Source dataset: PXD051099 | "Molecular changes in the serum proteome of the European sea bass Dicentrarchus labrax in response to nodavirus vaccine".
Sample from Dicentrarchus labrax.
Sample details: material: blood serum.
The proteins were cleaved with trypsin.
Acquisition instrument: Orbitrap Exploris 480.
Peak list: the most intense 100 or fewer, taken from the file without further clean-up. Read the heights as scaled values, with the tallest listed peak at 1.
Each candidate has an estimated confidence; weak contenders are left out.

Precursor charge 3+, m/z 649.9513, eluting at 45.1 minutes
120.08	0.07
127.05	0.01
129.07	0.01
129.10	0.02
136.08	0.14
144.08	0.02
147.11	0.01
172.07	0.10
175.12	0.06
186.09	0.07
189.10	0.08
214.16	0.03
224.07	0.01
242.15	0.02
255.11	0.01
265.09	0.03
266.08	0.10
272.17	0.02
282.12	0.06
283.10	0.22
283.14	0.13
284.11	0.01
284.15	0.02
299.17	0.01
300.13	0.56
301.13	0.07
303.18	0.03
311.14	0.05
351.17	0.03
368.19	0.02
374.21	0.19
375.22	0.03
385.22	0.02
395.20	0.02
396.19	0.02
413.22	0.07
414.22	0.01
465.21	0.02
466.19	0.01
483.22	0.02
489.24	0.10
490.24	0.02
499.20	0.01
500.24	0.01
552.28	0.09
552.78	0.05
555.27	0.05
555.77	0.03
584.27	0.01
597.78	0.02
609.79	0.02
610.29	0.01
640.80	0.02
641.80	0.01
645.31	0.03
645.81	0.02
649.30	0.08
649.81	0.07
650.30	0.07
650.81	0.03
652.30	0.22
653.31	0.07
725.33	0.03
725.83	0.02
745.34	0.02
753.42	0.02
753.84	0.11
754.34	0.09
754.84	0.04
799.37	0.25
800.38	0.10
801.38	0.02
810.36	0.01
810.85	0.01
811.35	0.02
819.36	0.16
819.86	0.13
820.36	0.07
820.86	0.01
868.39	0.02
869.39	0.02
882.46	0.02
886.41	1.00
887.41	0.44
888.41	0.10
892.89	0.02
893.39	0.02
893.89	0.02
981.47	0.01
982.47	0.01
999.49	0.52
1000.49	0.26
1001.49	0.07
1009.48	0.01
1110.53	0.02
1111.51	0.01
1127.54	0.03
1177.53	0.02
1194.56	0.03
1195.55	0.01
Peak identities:
120.08 immonium F
136.08 immonium Y
175.12 y1+
272.17 y2+
283.14 a2+
284.15 a2+ iso1
311.14 b2+
499.20 b4+
552.28 y10++
552.78 y10++ iso1
609.79 y11++
610.29 y11++ iso1
645.31 y12++
645.81 y12++ iso1
725.33 y13++
725.83 y13++ iso1
753.84 y14++
754.34 y14++ iso1
754.84 y14++ iso2
810.85 y15-NH3++
811.35 y15-NH3++ iso1
819.36 y15++
819.86 y15++ iso1
820.36 y15++ iso2
820.86 y15++ iso3
892.89 y16++
893.39 y16++ iso1
893.89 y16++ iso2
Match: YFMGC(+57.02)ADFGHGGGYRPR
Reliability: 99%
Could also be: none in contention
Formula: C86H118N26O23S2
Theoretical neutral mass: 1946.8305 Da
Mass error: +0.8 ppm
Share of listed intensity explained: 20%
Measured neutral mass: 1946.832 Da
Specificity: one end was not made by the enzyme